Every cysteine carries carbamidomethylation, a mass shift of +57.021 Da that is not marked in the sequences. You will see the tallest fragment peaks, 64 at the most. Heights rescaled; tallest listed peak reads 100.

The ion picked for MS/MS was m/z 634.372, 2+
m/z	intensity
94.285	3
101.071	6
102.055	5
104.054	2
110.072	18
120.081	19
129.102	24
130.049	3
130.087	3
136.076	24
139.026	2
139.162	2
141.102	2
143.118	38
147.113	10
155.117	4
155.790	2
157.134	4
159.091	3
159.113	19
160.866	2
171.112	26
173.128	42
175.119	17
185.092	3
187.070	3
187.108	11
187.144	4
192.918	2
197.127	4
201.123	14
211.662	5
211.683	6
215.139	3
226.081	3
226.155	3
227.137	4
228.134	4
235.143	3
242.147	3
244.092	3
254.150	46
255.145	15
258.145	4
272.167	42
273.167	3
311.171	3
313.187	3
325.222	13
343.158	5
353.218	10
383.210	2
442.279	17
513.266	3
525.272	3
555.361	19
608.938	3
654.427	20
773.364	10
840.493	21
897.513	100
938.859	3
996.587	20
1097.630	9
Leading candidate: GLTVGGEVIGIPR (prob. 99%)
PTMs: none
Calculated mass: 1266.7296 Da
Share of listed intensity explained: 58%
Bonds covered: 7 of 12
Measured neutral mass: 1266.729 Da
Residues the ladder does not order: G1-L2, T3-V4, G6-E7, G10-P12
Peak identities:
  897.51 y9
  254.15 b3-H2O
  173.13 TV-CO internal
  143.12 a2
  171.11 b2
  840.49 y8
  654.43 y6
  555.36 y5
  175.12 y1
  442.28 y4
  255.15 y2-NH3
  201.12 TV internal
  353.22 b4-H2O
  1097.63 y11
  102.06 Imm-E
  343.16 VGGE internal
  197.13 LT-H2O internal
  187.14 LT-CO internal
  258.15 TVG internal
  226.08 GGE-H2O internal
  215.14 LT internal
  244.09 GGE internal
  187.07 GE internal

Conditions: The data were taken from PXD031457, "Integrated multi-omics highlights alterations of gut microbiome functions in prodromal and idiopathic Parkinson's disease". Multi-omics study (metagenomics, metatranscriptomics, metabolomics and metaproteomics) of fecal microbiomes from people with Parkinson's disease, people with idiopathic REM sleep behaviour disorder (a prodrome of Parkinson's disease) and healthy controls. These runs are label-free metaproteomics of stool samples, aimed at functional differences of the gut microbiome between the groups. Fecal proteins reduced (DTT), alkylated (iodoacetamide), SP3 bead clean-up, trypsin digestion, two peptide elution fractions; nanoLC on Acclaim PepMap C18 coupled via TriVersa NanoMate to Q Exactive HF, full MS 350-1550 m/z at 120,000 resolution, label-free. Conditions of this sample: organism: human gut metagenome; material: feces. The digest was prepared with trypsin. Instrument used: Q Exactive HF.